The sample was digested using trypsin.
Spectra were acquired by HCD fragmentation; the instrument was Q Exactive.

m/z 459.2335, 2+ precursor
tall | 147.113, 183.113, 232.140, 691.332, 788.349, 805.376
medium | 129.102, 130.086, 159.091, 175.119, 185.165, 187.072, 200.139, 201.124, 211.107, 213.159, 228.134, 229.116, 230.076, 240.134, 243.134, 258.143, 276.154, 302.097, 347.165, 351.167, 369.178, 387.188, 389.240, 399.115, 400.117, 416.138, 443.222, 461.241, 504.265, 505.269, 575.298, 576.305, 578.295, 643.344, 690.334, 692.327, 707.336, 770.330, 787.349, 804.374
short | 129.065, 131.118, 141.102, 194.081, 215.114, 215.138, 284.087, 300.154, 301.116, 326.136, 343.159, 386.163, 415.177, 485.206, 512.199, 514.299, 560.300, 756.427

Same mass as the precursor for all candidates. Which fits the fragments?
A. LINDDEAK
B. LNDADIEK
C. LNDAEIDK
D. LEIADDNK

LNDADIEK, candidate B. Ion matches (b and y): 2 for A, 9 for B, 7 for C and 3 for D.

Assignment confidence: near certain
Identified fragments: 147.113 -> y1 | 258.143 -> y2-H2O | 302.097 -> internal DAD | 276.154 -> y2 | 129.102 -> y1-H2O | 416.138 -> internal NDAD | 211.107 -> b2-NH3 | 130.086 -> y1-NH3 | 389.240 -> y3 | 228.134 -> b2 | 504.265 -> y4 | 575.298 -> y5 | 690.334 -> y6 | 787.349 -> y7-NH3 | 804.374 -> y7 | 200.139 -> a2 | 326.136 -> b3-NH3 | 512.199 -> b5-NH3 | 343.159 -> b3 | 301.116 -> internal NDA | 300.154 -> internal ADI